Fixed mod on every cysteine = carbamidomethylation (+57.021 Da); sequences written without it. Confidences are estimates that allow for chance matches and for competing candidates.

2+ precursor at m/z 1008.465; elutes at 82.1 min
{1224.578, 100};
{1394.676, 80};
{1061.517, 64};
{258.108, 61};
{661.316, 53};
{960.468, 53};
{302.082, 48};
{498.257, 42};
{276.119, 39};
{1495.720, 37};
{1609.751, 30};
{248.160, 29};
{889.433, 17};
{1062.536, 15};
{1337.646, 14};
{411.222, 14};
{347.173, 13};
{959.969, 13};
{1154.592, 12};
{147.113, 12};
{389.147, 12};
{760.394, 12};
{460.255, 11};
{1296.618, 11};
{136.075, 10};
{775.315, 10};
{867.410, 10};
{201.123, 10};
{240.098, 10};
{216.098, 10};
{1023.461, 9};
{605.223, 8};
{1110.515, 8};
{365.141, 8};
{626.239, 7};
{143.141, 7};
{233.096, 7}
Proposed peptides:
  SSTMNTGLYTAEVYSYTK: 99%
Mods: none
Elemental formula: C88H134N20O32S
Monoisotopic mass: 2014.9194 Da
Share of listed intensity explained: 79%
Cleavages seen: 15 of 17
From protein: Xanthine phosphoribosyltransferase (xpt, A0A3S6QMK0)
Protein positions: 84-101
Precursor neutral mass: 2014.915 Da
Order not shown by the fragments: S1-T3
What each peak is: 136.08 Imm-Y | 147.11 y1 | 216.10 internal NT | 233.10 internal TM | 248.16 y2 | 258.11 b3-18 | 276.12 b3 | 389.15 b4-18 | 411.22 y3 | 498.26 y4 | 605.22 b6-17 | 661.32 y5 | 760.39 y6 | 775.32 b8-17 | 889.43 y7 | 960.47 y8 | 1061.52 y9 | 1224.58 y10 | 1337.65 y11 | 1394.68 y12 | 1495.72 y13 | 1609.75 y14

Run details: The sample: organism: Liquorilactobacillus hordei; strain: TMW 1.1822; material: whole culture cells; treatment: none (single culture); time: 10 hour; medium: water kefir medium. Peptides were produced with trypsin as the protease. The instrument in this experiment was Q Exactive HF; ions were fragmented by HCD.